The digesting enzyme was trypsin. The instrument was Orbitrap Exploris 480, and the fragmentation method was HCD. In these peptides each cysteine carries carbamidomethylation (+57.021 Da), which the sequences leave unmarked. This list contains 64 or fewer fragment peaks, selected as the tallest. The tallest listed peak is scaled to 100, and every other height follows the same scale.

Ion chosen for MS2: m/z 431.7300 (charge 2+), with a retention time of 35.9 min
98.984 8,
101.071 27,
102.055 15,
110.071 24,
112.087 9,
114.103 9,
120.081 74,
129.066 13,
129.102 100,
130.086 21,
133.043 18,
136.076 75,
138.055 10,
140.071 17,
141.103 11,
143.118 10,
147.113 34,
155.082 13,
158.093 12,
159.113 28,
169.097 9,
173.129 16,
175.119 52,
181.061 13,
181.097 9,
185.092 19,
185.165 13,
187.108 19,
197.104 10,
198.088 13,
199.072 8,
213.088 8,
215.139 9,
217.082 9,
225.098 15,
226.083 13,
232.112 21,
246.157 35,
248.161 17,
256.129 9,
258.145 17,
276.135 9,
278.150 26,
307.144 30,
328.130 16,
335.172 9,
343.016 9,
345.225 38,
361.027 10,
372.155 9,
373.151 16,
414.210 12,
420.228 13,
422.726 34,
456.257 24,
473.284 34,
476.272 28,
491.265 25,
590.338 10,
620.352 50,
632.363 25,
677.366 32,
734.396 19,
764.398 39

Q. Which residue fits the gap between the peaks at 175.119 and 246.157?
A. Delta = 71.038; match: alanine (A) (residue mass 71.037).

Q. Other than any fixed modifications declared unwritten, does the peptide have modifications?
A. None.

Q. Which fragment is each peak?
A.
y(1)	175.12
y(2)	246.16
y(3)	345.23
y(4)	473.28
y(5)	620.35
y(6)	734.40
y(1)-NH3	158.09
y(4)-NH3	456.26
b(2)-H2O	225.10
b(2)-NH3	226.08
b(3)-NH3	373.15
a(1)	101.07
precursor-H2O++	422.73
R-NH3 immonium	112.09
F immonium	120.08

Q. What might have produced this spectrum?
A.
1. QNFQVAR: 99%

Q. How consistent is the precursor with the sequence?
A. Error in ppm: -0.3 (calculated m/z 431.7301).

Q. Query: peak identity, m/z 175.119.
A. m/z 175.119 is assigned as y(1), that is, the last residue (R), charge 1+.

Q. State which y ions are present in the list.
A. y1, y2, y3, y4, y5 and y6.

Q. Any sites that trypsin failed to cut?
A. No missed cleavages.